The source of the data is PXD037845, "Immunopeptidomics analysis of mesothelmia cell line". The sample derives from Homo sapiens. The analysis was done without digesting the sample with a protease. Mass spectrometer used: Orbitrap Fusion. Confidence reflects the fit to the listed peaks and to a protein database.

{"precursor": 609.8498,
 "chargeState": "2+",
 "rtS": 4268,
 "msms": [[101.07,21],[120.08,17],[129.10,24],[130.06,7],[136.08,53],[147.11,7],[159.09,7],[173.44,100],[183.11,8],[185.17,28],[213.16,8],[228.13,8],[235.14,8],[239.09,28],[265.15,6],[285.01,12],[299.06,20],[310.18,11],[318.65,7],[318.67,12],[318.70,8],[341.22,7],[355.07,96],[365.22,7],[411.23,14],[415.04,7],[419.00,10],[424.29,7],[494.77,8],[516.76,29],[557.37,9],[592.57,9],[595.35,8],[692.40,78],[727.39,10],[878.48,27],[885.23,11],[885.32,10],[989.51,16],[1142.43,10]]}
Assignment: IVQWPAITYK
Match confidence: 0.99
Calculated monoisotopic mass: 1217.6808 Da
Bonds covered: 7 of 9
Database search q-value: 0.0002
Taxon: Homo sapiens
Stretches of unproven order: I1-V2, A6-I7
Matched peaks:
| m/z | ion |
|---|---|
| 101.07 | imm. Q |
| 129.10 | y1-H2O |
| 136.08 | imm. Y |
| 147.11 | y1 |
| 159.09 | imm. W |
| 185.17 | a2 |
| 213.16 | b2 |
| 310.18 | y2 |
| 341.22 | b3 |
| 411.23 | y3 |
| 494.77 | y8-H2O 2+ |
| 595.35 | y5 |
| 692.40 | y6 |
| 878.48 | y7 |
| 989.51 | y8-NH3 |